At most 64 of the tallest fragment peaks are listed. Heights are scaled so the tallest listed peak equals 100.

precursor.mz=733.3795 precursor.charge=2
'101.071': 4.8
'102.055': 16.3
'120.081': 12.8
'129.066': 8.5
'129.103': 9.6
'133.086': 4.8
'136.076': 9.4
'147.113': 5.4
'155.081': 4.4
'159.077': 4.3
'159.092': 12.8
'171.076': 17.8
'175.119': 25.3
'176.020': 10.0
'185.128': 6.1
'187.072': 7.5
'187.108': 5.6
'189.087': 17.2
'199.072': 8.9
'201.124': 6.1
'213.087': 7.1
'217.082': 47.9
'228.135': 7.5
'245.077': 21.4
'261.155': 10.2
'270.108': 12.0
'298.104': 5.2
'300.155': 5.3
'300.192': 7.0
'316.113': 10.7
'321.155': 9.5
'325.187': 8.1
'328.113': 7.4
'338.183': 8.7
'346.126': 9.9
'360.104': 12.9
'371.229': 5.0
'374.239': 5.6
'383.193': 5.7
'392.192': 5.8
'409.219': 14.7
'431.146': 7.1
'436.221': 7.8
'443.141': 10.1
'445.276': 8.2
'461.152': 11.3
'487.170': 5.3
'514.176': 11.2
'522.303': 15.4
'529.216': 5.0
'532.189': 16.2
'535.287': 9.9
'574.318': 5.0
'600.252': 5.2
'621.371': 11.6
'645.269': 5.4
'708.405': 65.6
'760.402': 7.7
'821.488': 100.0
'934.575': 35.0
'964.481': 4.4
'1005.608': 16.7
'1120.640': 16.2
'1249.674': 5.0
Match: TDEDAIISVLAYR (0.99)
Mods: none
Chemical formula: C64H104N16O23
Explained intensity: 74%
Bonds covered: 11 of 12
Species: Homo sapiens
Peaks accounted for:
ion	m/z
imm(E)	102.055
imm(Y)	136.076
internal DA-CO	159.077
y1	175.119
internal AI	185.128
internal DA	187.072
internal SV	187.108
a2	189.087
b2-H2O	199.072
internal IS	201.124
b2	217.082
internal DE	245.077
internal EDA-H2O	298.104
internal DAI	300.155
internal ISV	300.192
internal EDA	316.113
y2-NH3	321.155
b3-H2O	328.113
y2	338.183
b3	346.126
internal DED	360.104
internal SVLA	371.229
y3-NH3	392.192
y3	409.219
b4-H2O	443.141
b4	461.152
b5-H2O	514.176
y4	522.303
b5	532.189
y5	621.371
b6	645.269
y6	708.405
y7	821.488
y8	934.575
y9	1005.608
y10	1120.640
y11	1249.674
Probably co-isolated: QPVQVAEGSEPDGFWEALGGK/3 at m/z 734.36, with y1 147.113, y3 261.155, b3 325.187, y4 374.239, y5 445.276, y6 574.318, y7 760.402

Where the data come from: The sample was obtained from Homo sapiens. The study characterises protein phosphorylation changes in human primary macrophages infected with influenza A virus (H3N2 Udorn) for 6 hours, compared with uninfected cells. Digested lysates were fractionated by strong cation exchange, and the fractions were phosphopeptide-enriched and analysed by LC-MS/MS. Fragmentation used: HCD.